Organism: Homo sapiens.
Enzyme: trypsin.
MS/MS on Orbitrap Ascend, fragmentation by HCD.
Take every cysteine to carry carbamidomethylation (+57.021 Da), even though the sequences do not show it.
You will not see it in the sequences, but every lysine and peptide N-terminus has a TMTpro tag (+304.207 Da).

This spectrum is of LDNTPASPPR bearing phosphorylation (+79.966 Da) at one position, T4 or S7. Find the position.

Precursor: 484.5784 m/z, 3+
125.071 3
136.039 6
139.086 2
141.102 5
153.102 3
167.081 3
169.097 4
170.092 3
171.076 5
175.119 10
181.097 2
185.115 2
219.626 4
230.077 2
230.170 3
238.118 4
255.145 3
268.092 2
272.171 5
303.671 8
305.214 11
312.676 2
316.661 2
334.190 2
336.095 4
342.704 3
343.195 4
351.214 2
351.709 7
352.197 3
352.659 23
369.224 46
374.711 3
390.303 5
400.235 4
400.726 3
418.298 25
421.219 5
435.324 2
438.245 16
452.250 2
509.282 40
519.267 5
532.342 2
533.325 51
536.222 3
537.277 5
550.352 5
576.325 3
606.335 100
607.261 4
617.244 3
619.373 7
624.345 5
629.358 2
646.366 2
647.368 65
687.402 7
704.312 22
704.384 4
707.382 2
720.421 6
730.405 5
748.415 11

Modification at S7 explains y6^2 at 352.659, y6 at 704.312 and b4 at 748.415; modification at T4 does not. Assigned site S7: LDNTPAS(ph)PPR.

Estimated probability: 99%
Peak identities: int PA-28 = 141.102 | int PA = 169.097 | y1 = 175.119 | y3^2 = 185.115 | y4-98^2 = 219.626 | int DN = 230.077 | y2-17 = 255.145 | y2 = 272.171 | y6-98^2 = 303.671 | cleaved tag = 305.214 | int PAS(ph) = 336.095 | y3-18 = 351.214 | y3-17 = 352.197 | y6^2 = 352.659 | y3 = 369.224 | a1 = 390.303 | b1 = 418.298 | y4-98 = 438.245 | y5-98 = 509.282 | b2 = 533.325 | y4 = 536.222 | y6-98 = 606.335 | y5 = 607.261 | a3 = 619.373 | b3-18 = 629.358 | b3 = 647.368 | y6 = 704.312 | y7-98 = 707.382 | a4 = 720.421 | b4-18 = 730.405 | b4 = 748.415